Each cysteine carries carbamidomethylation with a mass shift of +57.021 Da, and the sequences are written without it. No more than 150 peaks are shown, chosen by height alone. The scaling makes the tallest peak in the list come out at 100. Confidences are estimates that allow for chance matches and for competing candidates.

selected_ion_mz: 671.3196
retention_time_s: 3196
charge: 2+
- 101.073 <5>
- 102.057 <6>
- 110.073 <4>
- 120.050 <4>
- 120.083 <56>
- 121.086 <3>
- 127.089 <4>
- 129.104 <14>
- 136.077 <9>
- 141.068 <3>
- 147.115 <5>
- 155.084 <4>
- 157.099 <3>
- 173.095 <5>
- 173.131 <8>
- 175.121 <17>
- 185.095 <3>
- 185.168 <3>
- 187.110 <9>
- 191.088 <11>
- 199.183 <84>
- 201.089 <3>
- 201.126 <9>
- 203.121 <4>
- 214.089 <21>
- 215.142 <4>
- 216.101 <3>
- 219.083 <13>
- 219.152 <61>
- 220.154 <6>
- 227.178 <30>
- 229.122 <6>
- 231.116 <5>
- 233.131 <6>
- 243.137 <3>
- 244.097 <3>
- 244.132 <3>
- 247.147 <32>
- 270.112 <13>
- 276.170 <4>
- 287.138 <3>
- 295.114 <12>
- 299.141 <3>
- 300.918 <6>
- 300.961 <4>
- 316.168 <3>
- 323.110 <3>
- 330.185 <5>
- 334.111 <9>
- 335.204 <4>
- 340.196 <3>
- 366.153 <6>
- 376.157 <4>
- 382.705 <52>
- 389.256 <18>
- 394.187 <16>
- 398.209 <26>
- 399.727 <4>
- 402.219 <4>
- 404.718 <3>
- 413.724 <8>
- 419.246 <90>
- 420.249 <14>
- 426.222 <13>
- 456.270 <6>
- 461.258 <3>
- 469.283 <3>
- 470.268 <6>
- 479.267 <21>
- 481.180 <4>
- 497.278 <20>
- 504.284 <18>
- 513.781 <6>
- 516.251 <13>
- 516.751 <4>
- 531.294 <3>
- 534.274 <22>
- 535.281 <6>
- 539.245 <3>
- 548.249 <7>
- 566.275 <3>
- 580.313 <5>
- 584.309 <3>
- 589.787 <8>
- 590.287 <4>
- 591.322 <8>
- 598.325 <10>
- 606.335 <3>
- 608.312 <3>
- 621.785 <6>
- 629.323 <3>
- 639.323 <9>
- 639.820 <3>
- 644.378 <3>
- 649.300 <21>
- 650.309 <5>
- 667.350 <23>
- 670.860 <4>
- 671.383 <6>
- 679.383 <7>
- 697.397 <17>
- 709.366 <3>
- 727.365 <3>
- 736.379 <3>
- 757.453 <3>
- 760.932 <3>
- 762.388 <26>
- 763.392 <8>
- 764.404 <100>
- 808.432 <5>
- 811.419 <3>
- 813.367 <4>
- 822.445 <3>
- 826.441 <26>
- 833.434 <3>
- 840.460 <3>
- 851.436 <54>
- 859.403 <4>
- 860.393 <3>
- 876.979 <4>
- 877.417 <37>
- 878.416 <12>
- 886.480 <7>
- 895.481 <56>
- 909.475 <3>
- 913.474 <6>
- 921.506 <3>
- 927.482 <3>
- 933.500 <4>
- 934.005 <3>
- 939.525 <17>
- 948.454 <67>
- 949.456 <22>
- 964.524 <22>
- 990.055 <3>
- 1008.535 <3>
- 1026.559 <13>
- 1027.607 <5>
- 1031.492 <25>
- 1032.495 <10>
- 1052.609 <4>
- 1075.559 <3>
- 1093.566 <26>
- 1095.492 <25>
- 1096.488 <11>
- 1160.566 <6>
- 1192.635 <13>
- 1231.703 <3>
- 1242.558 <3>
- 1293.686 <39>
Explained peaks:
120.083: F immonium
121.086: F immonium iso1
175.121: y1
219.152: a2
220.154: a2 iso1
247.147: b2
330.185: b3-CH4SO
334.111: int(M[+15.9949]AD)
366.153: int(FM[+15.9949]A)
394.187: b3
402.219: y3-NH3
419.246: y3
420.249: y3 iso1
481.180: int(FM[+15.9949]AD)
516.251: y9-CH4SO^2+
516.751: y9-CH4SO^2+ iso1
534.274: y4
535.281: y4 iso1
539.245: y9-H2O^2+
548.249: y9^2+
589.787: y10-CH4SO^2+
590.287: y10-CH4SO^2+ iso1
621.785: y10^2+
639.323: prec-CH4SO^2+
639.820: prec-CH4SO^2+ iso1
649.300: y5
650.309: y5 iso1
762.388: y6
763.392: y6 iso1
859.403: y7-H2O
860.393: y7-NH3
877.417: y7
878.416: y7 iso1
948.454: y8
949.456: y8 iso1
1031.492: y9-CH4SO
1032.495: y9-CH4SO iso1
1095.492: y9
1096.488: y9 iso1
1242.558: y10
Best match: VFM[+15.9949]ADLDDPFR (confidence 0.99)
Modifications: oxidation on M3 | Calculated monoisotopic mass: 1340.6071 Da | Precursor error: +13.1 ppm | Matched intensity: 38% | Residues the ladder does not order: P9-F10

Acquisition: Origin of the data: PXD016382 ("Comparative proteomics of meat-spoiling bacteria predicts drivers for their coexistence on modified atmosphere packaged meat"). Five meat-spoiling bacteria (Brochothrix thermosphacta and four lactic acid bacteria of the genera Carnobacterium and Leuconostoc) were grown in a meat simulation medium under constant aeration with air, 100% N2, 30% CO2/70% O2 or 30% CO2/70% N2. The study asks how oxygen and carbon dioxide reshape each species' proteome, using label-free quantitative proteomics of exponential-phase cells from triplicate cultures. Proteolytic enzyme: trypsin. The measurements used Q Exactive HF-X as the mass spectrometer and HCD for fragmentation.